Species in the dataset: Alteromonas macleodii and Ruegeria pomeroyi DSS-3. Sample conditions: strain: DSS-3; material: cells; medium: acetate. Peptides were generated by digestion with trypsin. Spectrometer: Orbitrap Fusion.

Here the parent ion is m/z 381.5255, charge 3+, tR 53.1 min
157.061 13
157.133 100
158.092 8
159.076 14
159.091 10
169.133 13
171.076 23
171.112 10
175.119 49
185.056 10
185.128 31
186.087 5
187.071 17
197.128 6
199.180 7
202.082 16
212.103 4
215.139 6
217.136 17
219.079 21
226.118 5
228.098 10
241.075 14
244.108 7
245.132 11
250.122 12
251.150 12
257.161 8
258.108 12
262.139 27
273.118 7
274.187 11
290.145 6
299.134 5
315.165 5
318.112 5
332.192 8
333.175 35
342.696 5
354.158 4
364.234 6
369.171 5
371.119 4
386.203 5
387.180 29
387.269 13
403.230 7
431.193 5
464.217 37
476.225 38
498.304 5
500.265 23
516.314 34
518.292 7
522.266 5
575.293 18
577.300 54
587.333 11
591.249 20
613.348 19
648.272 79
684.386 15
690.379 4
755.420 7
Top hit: SNADAALLHCK (probable)
Chemical formula: C47H79N15O16S | Theoretical neutral mass: 1141.5550 Da | Intensity explained: 15% | Backbone bonds with an ion: 8 of 10 | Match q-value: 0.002 | Precursor neutral mass: 1141.555 Da
Fragment ions:
387.180 y3
500.265 y4
613.348 y5
202.082 b2
684.386 y6
250.122 y2
185.056 b2-NH3
755.420 y7
273.118 b3
369.171 y3-H2O
342.696 y6(2+)
371.119 b4-NH3